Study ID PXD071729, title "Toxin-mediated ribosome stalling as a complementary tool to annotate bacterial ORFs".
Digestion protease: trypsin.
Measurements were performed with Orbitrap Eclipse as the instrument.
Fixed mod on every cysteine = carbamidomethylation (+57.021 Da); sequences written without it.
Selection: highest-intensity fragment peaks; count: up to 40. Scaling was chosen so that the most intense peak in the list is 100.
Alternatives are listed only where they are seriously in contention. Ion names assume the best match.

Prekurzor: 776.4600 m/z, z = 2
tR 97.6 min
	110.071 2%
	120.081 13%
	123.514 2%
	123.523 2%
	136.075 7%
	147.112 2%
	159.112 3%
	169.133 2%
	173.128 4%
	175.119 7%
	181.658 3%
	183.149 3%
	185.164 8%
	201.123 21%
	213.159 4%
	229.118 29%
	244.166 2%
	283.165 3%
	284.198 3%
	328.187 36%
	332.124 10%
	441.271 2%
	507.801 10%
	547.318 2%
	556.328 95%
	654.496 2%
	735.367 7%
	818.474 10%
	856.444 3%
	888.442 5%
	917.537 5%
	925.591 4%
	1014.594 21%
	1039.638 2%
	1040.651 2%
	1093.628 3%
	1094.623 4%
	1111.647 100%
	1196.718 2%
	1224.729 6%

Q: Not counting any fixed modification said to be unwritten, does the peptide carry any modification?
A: Modifications to report: none.

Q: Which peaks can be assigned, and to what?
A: {"y1": 175.12, "internal-IV-CO": 185.16, "a2": 201.12, "internal-IV": 213.16, "b2": 229.12, "b3": 328.19, "b4": 441.27, "y10 2+": 507.80, "y11-H2O 2+": 547.32, "y11 2+": 556.33, "y8": 818.47, "y9": 917.54, "y10": 1014.59, "y11-H2O": 1093.63, "y11-NH3": 1094.62, "y11": 1111.65, "y12": 1224.73}

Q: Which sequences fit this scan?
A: DIVLPPVGTATTLVR [99%]

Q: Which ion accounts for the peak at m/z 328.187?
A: m/z 328.187 is b3: the first 3 residues (DIV), charge 1+.

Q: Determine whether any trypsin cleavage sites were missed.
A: Missed cleavages: none.

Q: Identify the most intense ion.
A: The ion y11 gives the peak at m/z 1111.647; it corresponds to the last 11 residues (PPVGTATTLVR), charge 1+.